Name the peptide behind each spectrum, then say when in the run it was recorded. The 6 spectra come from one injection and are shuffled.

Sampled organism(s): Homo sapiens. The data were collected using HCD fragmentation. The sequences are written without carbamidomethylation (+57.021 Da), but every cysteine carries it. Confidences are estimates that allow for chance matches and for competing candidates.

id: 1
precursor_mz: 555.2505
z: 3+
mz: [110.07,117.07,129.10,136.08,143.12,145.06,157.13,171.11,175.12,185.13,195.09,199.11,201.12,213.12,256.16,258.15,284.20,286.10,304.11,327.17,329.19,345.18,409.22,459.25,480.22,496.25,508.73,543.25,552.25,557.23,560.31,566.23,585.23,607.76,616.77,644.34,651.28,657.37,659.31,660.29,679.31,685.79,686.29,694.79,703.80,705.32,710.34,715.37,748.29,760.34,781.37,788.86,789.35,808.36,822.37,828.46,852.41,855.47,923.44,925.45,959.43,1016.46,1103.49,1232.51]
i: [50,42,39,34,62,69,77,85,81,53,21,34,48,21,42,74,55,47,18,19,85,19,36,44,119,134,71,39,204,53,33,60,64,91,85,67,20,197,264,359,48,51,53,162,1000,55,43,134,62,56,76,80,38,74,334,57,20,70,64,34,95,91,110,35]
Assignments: 703.80 = y(12)++, 660.29 = y(11)++, 822.37 = y(6)+, 659.31 = y(5)+, 552.25 = y(9)++, 694.79 = y(12)-H2O++, 496.25 = y(4)+, 480.22 = y(7)++, 1103.49 = y(9)+, 959.43 = y(7)+, 1016.46 = y(8)+, 607.76 = y(10)-H2O++, 616.77 = y(10)++, 171.11 = internal-GI, 175.12 = y(1)+, 788.86 = y(14)++, 258.15 = b(3)+, 508.73 = y(8)++, 145.06 = b(2)+, 143.12 = internal-GI-CO, 760.34 = y(13)++, 110.07 = imm H, 201.12 = internal-IS, 286.10 = internal-SSE-H2O, 117.07 = a(2)+, 409.22 = y(3)+, 136.08 = imm Y, 195.09 = internal-GH, 651.28 = y(11)-H2O++, 327.17 = b(4)-H2O+, 345.18 = b(4)+, 304.11 = internal-SSE
What it could be: {"SGISSESGHYYSYAR": "99%"}
Recorded at 30.1 min

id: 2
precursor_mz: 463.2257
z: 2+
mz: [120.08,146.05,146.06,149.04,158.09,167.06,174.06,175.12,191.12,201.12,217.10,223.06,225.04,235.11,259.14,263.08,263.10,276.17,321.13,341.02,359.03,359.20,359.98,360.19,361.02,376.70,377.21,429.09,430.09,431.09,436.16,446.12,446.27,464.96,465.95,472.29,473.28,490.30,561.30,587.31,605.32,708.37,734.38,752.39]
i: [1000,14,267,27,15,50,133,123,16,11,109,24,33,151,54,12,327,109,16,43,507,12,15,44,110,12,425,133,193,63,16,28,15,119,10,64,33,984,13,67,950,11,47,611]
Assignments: 120.08 = imm F, 490.30 = y(4)+, 605.32 = y(5)+, 752.39 = y(6)+, 377.21 = y(3)+, 263.10 = internal-FD, 146.06 = a(1)+, 235.11 = internal-FD-CO, 174.06 = b(1)+, 175.12 = y(1)+, 276.17 = y(2)+, 587.31 = y(5)-H2O+, 472.29 = y(4)-H2O+, 259.14 = y(2)-NH3+, 734.38 = y(6)-H2O+, 360.19 = y(3)-NH3+, 436.16 = b(3)+, 321.13 = b(2)+, 158.09 = y(1)-NH3+, 376.70 = y(6)++, 359.20 = y(3)-H2O+
What it could be: {"[Acetyl]-MFDLTTR": "99%"}
Recorded at 46.3 min

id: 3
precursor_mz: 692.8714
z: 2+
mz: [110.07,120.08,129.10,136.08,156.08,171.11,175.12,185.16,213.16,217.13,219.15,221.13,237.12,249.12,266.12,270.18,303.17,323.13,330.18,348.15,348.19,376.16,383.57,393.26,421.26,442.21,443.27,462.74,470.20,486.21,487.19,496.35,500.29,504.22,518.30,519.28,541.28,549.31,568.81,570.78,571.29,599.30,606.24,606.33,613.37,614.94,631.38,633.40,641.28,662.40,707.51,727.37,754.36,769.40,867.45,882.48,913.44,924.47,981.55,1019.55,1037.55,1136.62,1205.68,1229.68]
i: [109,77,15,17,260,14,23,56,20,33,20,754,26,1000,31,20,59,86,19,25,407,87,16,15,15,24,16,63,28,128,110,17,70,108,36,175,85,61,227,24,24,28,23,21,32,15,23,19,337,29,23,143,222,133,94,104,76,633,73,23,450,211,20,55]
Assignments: 249.12 = b(2)+, 221.13 = a(2)+, 924.47 = y(8)+, 1037.55 = y(9)+, 348.19 = b(3)+, 641.28 = y(5)+, 156.08 = y(1)+, 568.81 = y(10)++, 754.36 = y(6)+, 1136.62 = y(10)+, 519.28 = y(9)++, 486.21 = y(4)-H2O+, 487.19 = y(4)-NH3+, 110.07 = imm H, 504.22 = y(4)+, 867.45 = y(7)+, 376.16 = y(3)+, 120.08 = imm F, 500.29 = b(5)-H2O+, 462.74 = y(8)++, 185.16 = internal-VL-CO, 518.30 = b(5)+, 613.37 = b(6)-H2O+, 266.12 = internal-HQ, 631.38 = b(6)+, 606.33 = b(11)-H2O++, 213.16 = internal-VL, 270.18 = internal-VLG, 330.18 = b(3)-H2O+, 136.08 = imm Y, 443.27 = b(4)-H2O+, 171.11 = internal-LG
What it could be: {"TFVLGLLHQGYH": "99%"}
Recorded at 47.4 min

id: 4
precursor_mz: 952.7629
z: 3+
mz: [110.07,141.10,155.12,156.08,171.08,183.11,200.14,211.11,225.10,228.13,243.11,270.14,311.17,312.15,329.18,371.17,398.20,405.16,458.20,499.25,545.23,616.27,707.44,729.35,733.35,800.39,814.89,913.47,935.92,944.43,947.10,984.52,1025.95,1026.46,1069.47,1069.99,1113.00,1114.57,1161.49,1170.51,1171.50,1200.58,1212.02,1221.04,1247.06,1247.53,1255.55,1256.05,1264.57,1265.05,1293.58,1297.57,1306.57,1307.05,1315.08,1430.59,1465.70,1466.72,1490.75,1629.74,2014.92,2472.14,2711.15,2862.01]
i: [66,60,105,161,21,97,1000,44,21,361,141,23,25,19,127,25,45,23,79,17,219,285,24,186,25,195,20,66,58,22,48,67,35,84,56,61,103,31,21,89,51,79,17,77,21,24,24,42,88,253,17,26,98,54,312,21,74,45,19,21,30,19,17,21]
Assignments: 200.14 = a(2)+, 228.13 = b(2)+, 1315.08 = y(24)++, 616.27 = y(6)+, 545.23 = y(5)+, 800.39 = y(8)+, 729.35 = y(7)+, 156.08 = y(1)+, 243.11 = y(2)+, 329.18 = b(3)+, 1113.00 = y(20)++, 1306.57 = y(24)-NH3++, 1170.51 = y(21)++, 1026.46 = y(18)++ iso1, 1200.58 = y(12)+, 458.20 = y(4)+, 1221.04 = y(22)++, 1465.70 = y(14)+, 984.52 = y(10)+, 110.07 = imm H, 913.47 = y(9)+, 935.92 = y(17)-NH3++, 1069.47 = y(19)++, 947.10 = parent-NH3+++, 398.20 = b(4)-H2O+, 211.11 = b(2)-NH3+, 1256.05 = y(23)-NH3++, 1025.95 = y(18)++, 311.17 = b(3)-H2O+, 371.17 = y(3)+, 733.35 = y(14)++, 1255.55 = y(23)-H2O++, 405.16 = internal-TSTD, 944.43 = y(17)++, 225.10 = y(2)-H2O+, 1161.49 = y(21)-H2O++, 814.89 = y(15)++, 312.15 = b(3)-NH3+, 1212.02 = y(22)-H2O++, 499.25 = b(5)-H2O+
What it could be: {"NITSTDSSYQMYHQSEALALASSQSH": "99%"}
Recorded at 40.1 min

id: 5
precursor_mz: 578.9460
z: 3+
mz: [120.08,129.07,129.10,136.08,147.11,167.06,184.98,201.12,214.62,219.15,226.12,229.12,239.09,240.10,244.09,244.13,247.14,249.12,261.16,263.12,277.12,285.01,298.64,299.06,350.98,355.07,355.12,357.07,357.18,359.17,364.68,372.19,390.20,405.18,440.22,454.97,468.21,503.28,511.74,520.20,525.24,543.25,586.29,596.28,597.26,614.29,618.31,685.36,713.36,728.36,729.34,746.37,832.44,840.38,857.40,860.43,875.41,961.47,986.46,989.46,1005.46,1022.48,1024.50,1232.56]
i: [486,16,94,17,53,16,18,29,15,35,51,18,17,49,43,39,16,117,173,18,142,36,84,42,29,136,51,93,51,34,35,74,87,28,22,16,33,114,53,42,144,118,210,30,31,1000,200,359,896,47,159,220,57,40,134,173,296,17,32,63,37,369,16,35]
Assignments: 614.29 = b(6)+, 713.36 = b(7)+, 120.08 = imm F, 1022.48 = y(8)+, 685.36 = a(7)+, 875.41 = y(7)+, 746.37 = y(6)+, 586.29 = a(6)+, 618.31 = y(5)+, 261.16 = y(2)+, 860.43 = b(8)+, 729.34 = y(6)-NH3+, 525.24 = b(5)-H2O+, 277.12 = internal-FE, 857.40 = y(7)-H2O+, 543.25 = b(5)+, 249.12 = internal-FE-CO, 503.28 = y(4)+, 129.10 = y(1)-H2O+, 390.20 = y(3)+, 298.64 = b(6)-H2O++, 372.19 = y(3)-H2O+, 989.46 = b(9)+, 147.11 = y(1)+, 511.74 = y(8)++, 357.18 = b(7)++, 728.36 = y(6)-H2O+, 244.09 = internal-QD, 520.20 = internal-FEQD, 244.13 = y(2)-NH3+, 1005.46 = y(8)-NH3+, 1232.56 = b(11)+, 219.15 = internal-VF-CO, 364.68 = y(6)-H2O++, 359.17 = b(3)+, 597.26 = b(6)-NH3+, 596.28 = b(6)-H2O+, 201.12 = internal-DL-CO, 229.12 = internal-DL, 263.12 = b(5)-H2O++, 961.47 = a(9)+, 247.14 = internal-VF
What it could be: {"RDSPSAVFEQDLENK": "99%"}
Recorded at 37.9 min

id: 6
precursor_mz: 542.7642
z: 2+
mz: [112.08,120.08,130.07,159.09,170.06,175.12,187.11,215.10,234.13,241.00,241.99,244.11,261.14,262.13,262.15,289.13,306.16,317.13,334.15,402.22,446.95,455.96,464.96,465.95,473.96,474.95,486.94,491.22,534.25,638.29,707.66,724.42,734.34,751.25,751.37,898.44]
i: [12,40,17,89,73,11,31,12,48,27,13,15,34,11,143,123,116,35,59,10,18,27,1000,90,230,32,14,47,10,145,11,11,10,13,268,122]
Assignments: 751.37 = y(6)+, 638.29 = y(5)+, 262.15 = y(2)+, 898.44 = y(7)+, 306.16 = a(2)+, 159.09 = imm W, 334.15 = b(2)+, 491.22 = y(4)+, 120.08 = imm F, 175.12 = y(1)+, 534.25 = parent-NH3++, 734.34 = y(6)-NH3+
What it could be: {"WFLFNDSR": "99%"}
Recorded at 49.9 min